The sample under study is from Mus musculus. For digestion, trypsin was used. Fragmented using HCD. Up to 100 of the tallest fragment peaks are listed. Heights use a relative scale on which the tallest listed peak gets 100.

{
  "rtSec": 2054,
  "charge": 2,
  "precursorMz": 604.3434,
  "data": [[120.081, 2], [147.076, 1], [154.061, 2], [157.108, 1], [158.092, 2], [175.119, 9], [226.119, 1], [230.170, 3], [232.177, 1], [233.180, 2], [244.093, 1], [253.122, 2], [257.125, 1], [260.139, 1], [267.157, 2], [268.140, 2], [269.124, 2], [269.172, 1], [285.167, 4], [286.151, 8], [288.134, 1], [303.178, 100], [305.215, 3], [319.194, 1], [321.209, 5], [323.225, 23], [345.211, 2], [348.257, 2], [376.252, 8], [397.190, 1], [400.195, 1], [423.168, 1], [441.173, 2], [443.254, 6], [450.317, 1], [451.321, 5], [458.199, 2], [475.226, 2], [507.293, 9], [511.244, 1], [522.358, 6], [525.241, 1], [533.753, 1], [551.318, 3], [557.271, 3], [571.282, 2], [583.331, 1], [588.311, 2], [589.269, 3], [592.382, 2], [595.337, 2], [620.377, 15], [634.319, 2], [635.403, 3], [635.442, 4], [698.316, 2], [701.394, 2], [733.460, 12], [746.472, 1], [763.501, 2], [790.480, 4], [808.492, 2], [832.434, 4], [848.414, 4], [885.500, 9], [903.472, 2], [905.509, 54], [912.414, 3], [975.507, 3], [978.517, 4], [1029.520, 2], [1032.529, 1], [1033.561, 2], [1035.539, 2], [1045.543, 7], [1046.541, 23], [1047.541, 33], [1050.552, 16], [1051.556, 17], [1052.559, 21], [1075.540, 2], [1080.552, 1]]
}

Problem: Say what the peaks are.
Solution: 175.119 (y1), 303.178 (y2), 475.226 (y4), 588.311 (y5), 701.394 (y6), 832.434 (y7), 376.252 (b1), 507.293 (b2), 620.377 (b3), 733.460 (b4), 790.480 (b5), 905.509 (b6), 1033.561 (b7), 157.108 (y1-H2O), 158.092 (y1-NH3), 285.167 (y2-H2O), 286.151 (y2-NH3), 400.195 (y3-H2O), 458.199 (y4-NH3), 571.282 (y5-NH3), 348.257 (a1), 592.382 (a3), 595.337 (precursor-H2O²⁺), 244.093 (internal-DQ), 305.215 (tag ion)

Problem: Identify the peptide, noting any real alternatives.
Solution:
1) (tmtpro)-AMLIGDQR (99%)

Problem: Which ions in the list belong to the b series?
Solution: b1, b2, b3, b4, b5, b6 and b7.

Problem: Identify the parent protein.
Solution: Long-chain-fatty-acid--CoA ligase ACSBG1 (Acsbg1, Q99PU5), residues 594 to 601.

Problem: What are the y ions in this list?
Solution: y1, y2, y4, y5, y6 and y7.